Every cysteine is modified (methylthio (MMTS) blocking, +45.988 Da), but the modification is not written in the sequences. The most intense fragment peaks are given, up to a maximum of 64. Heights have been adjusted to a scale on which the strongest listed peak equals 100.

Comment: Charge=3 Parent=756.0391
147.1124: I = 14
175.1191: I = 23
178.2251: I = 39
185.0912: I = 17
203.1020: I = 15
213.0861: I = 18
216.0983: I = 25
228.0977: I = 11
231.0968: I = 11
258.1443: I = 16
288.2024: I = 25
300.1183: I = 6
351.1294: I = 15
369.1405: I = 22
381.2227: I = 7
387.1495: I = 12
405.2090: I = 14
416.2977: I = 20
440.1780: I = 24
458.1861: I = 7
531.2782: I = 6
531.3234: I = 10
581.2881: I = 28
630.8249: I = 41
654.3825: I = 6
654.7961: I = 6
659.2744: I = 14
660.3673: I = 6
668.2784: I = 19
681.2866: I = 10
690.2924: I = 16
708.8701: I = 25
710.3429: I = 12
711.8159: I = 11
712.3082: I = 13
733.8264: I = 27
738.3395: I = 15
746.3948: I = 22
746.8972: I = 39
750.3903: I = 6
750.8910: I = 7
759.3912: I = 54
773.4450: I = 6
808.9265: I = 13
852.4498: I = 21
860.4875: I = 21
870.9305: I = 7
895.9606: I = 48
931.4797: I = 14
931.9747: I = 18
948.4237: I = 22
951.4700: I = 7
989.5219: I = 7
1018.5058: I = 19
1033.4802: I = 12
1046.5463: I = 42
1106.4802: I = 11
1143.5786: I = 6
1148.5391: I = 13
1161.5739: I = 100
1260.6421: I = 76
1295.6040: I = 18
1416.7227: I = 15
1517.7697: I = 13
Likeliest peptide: ETSSASSVTGVVN(+0.98)GESLEDIRK, very strong
PTMs: deamidation on N13
Chemical formula: C92H156N26O40
Monoisotopic mass: 2265.0972 Da
Intensity explained: 57%
Bond coverage: 17 of 21
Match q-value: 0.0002
Protein: Protein HIRA (Hira, Q61666)
Position in protein: 422-443
Taxon: Mus musculus
Measured neutral mass: 2265.095 Da
Order not fixed by the main ion series: E1-T2, G10-V11, I20-R21
Interpreted peaks:
147.1124: I = 14 y1
175.1191: I = 23 ?
178.2251: I = 39 ?
185.0912: I = 17 ?
203.1020: I = 15 a2
213.0861: I = 18 b2-H2O
216.0983: I = 25 ?
228.0977: I = 11 ?
231.0968: I = 11 b2
258.1443: I = 16 internal VTG
288.2024: I = 25 ?
300.1183: I = 6 b3-H2O
351.1294: I = 15 ?
369.1405: I = 22 ?
381.2227: I = 7 ?
387.1495: I = 12 b4-H2O
405.2090: I = 14 ?
416.2977: I = 20 y3
440.1780: I = 24 ?
458.1861: I = 7 b5-H2O
531.2782: I = 6 ?
531.3234: I = 10 y4
581.2881: I = 28 y10++
630.8249: I = 41 y11++
654.3825: I = 6 ?
654.7961: I = 6 ?
659.2744: I = 14 ?
660.3673: I = 6 y5
668.2784: I = 19 ?
681.2866: I = 10 ?
690.2924: I = 16 ?
708.8701: I = 25 y13++
710.3429: I = 12 ?
711.8159: I = 11 ?
712.3082: I = 13 ?
733.8264: I = 27 ?
738.3395: I = 15 ?
746.3948: I = 22 ?
746.8972: I = 39 ?
750.3903: I = 6 y14-H2O++
750.8910: I = 7 y14-H2O++ 13C
759.3912: I = 54 y14++
773.4450: I = 6 y6
808.9265: I = 13 y15++
852.4498: I = 21 y16++
860.4875: I = 21 y7
870.9305: I = 7 ?
895.9606: I = 48 y17++
931.4797: I = 14 y18++
931.9747: I = 18 y18++ 13C
948.4237: I = 22 ?
951.4700: I = 7 ?
989.5219: I = 7 y8
1018.5058: I = 19 y20++
1033.4802: I = 12 ?
1046.5463: I = 42 y9
1106.4802: I = 11 ?
1143.5786: I = 6 ?
1148.5391: I = 13 ?
1161.5739: I = 100 y10
1260.6421: I = 76 y11
1295.6040: I = 18 ?
1416.7227: I = 15 y13
1517.7697: I = 13 y14

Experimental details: Taxon: Mus musculus. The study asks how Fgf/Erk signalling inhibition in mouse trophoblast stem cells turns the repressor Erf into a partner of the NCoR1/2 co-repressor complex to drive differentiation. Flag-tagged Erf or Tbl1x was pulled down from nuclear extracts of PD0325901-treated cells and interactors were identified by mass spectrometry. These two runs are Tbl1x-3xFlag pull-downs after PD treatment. Sample details: strain: TSGFP trophoblast stem cell line; material: trophoblast stem cells; genotype: Tbl1x-3xFlag overexpression; treatment: PD0325901; dose: 3 µM; extract: anti-FLAG co-immunoprecipitation of nuclear extract, on-bead digest; method: Orbitrap Fusion Lumos. The proteins were cleaved with trypsin. Peptide fragmentation: HCD.